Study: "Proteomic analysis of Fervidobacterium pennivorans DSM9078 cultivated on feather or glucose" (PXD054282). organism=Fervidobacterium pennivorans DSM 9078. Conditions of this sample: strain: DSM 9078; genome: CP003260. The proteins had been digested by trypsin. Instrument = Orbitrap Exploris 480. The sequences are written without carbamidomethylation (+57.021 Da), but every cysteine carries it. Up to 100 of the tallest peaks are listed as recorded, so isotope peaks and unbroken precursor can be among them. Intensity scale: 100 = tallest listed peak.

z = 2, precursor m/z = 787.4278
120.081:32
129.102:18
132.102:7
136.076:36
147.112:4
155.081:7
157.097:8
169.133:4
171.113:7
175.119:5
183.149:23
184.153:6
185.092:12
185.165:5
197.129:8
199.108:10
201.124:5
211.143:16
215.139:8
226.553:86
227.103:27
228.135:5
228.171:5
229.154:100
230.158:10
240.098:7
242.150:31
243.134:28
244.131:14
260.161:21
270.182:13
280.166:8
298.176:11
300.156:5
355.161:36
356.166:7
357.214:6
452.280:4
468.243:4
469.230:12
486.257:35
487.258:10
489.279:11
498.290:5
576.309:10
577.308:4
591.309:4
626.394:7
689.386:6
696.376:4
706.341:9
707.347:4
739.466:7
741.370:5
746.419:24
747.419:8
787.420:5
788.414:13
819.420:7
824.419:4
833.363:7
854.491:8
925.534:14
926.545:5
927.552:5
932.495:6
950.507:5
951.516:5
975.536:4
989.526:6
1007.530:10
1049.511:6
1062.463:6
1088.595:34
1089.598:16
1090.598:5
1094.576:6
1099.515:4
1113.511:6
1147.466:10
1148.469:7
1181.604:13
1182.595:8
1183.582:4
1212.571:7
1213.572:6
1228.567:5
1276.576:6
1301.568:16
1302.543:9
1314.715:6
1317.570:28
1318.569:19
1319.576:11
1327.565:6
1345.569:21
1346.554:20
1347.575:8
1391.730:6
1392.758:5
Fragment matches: 132.10 y1 +L, 260.16 y2 +Q, 486.26 y4 +PE, 157.10 b2 +VG, 270.18 b3 +L, 498.29 b5 +LD, 626.39 b6 +K, 739.47 b7 +I, 854.49 b8 +D, 925.53 b9 +A, 1088.60 b10 +Y, 1314.72 b12 +PE, 242.15 y2-H2O, 243.13 y2-NH3, 468.24 y4-H2O, 469.23 y4-NH3, 129.10 a2, 300.16 internal-IDA, 355.16 internal-PEQ, 357.21 internal-LDK, 136.08 immonium Y, 356.17 internal-PEQ iso1, 487.26 y4 iso1, 926.55 b9 iso1, 927.55 b9 iso2, 1089.60 b10 iso1, 1090.60 b10 iso2
Assignment: VGLLDKIDAYPEQL
Assignment confidence: 99%
Modifications: none | Molecular formula: C72H116N16O23 | Theoretical neutral mass: 1572.8399 Da | Precursor error: +0.7 ppm | Matched intensity: 32% | Cleavages seen: 10 of 13 | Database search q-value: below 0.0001 | Protein match: Amino acid ABC transporter ATP-binding protein, PAAT family (Ferpe_1206, H9UCQ1) | Protein positions: 143-156 | Organism: Fervidobacterium pennivorans | Precursor neutral mass: 1572.841 Da | Specificity: one end was not made by the enzyme | Residues the ladder does not order: V1-G2, L4-D5, P11-E12